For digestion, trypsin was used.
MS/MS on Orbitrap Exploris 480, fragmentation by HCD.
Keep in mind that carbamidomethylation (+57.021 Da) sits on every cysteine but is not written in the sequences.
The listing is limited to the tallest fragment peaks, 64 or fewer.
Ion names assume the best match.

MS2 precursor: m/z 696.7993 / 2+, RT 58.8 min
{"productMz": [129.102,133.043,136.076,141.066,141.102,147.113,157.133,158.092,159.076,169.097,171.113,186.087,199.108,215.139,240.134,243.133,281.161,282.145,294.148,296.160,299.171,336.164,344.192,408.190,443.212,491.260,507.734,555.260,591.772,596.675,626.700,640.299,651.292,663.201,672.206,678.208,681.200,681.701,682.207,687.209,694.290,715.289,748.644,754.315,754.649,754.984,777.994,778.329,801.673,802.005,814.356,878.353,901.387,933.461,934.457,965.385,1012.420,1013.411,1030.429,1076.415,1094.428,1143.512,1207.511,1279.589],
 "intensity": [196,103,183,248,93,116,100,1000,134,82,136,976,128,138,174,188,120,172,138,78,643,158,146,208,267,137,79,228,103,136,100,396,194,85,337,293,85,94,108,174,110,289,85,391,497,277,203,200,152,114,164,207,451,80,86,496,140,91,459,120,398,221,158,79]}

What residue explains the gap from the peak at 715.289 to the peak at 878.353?
Between the peaks lies a gap of 163.064, matching tyrosine (Y), for which the residue mass is 163.063.

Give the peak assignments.
147.11 -> y1; 294.15 -> y2; 408.19 -> y3; 555.26 -> y4; 715.29 -> y5; 878.35 -> y6; 965.39 -> y7; 1094.43 -> y8; 1207.51 -> y9; 186.09 -> b2; 299.17 -> b3; 129.10 -> y1-H2O; 344.19 -> y3-CH4SO; 491.26 -> y4-CH4SO; 651.29 -> y5-CH4SO; 814.36 -> y6-CH4SO; 901.39 -> y7-CH4SO; 1030.43 -> y8-CH4SO; 1076.42 -> y8-H2O; 1143.51 -> y9-CH4SO; 281.16 -> b3-H2O; 282.15 -> b3-NH3; 158.09 -> a2; 133.04 -> C(cam) immonium; 136.08 -> Y immonium

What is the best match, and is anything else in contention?
NALESYCFNM[+15.9949]K [99%]

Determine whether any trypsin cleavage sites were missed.
There are none.